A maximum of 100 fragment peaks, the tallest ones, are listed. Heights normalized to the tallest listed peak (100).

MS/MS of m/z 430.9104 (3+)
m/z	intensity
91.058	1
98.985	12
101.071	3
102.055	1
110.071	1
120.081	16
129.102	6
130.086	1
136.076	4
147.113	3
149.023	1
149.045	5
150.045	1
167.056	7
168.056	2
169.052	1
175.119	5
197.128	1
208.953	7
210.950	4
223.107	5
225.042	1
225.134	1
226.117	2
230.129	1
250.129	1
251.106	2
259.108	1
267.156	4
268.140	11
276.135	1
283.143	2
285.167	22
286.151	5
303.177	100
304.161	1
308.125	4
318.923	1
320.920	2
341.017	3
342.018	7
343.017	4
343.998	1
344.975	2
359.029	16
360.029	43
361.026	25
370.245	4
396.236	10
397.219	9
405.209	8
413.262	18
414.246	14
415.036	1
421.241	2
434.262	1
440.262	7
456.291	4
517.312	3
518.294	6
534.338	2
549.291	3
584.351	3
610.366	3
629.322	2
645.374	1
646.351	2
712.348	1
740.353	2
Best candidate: KQIFQQLTER
Certainty: high
Alternatives: none
Chemical formula: C57H95N17O17
Monoisotopic mass: 1289.7092 Da
Error: +0.1 ppm
Bond coverage: 7 of 9
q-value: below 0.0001
Neutral mass: 1289.709 Da
Labelled peaks: 101.071 imm(Q), 102.055 imm(E), 120.081 b2-H2O^2+, 175.119 y1, 286.151 y2-H2O, 304.161 y2, 370.245 b3, 405.209 y3, 517.312 b4, 518.294 y4, 629.322 y5-NH3, 645.374 b5, 646.351 y5

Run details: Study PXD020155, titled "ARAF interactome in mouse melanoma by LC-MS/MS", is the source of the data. Sample from Mus musculus. The peptides result from digestion with trypsin. The measurements used Q Exactive HF-X as the mass spectrometer and HCD for fragmentation.